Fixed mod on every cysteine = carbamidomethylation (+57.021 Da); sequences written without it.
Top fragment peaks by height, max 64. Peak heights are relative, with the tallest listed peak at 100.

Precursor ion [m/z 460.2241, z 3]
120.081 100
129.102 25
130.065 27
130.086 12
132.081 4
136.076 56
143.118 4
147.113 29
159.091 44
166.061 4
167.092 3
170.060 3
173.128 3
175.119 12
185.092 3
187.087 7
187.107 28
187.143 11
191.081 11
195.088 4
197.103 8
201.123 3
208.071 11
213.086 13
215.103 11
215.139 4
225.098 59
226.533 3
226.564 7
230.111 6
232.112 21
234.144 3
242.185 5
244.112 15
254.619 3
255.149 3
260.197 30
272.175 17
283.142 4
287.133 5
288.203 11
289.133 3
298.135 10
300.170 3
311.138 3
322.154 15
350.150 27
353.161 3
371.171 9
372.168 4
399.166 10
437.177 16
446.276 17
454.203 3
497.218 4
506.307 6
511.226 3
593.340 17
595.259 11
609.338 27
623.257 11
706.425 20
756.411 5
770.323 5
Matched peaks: 147.113 [y1]; 260.197 [y2]; 446.276 [y3]; 609.338 [y4]; 756.411 [y5]; 225.098 [b2]; 322.154 [b3]; 437.177 [b4]; 623.257 [b5]; 770.323 [b6]; 129.102 [y1-H2O]; 130.086 [y1-NH3]; 242.185 [y2-H2O]; 197.103 [a2]; 595.259 [a5]; 185.092 [int(PD-CO)]; 213.086 [int(PD)]; 272.175 [int(WI-CO)]; 283.142 [int(FY-CO)]; 300.170 [int(WI)]; 311.138 [int(FY)]; 350.150 [int(YW)]; 399.166 [int(PDW)]; 497.218 [int(WFY)]; 120.081 [immonium F]; 136.076 [immonium Y]; 159.091 [immonium W]
Best match: SHPDWFYWIK
Conf.: 99%
Formula: C70H87N15O15 | Precursor mass error: -0.1 ppm | Backbone bonds with an ion: 8 of 9 | Protein: Glycosidase (Ferpe_1425, H9UDA4) | Protein's organism: Fervidobacterium pennivorans

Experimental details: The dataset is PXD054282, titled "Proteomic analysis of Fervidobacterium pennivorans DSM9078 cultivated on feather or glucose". Taxonomy: Fervidobacterium pennivorans DSM 9078. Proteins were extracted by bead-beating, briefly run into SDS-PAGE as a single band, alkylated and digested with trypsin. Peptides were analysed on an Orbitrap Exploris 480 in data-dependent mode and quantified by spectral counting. Experimental condition: strain: DSM 9078; genome: CP003260. Digest: trypsin. The data come from Orbitrap Exploris 480.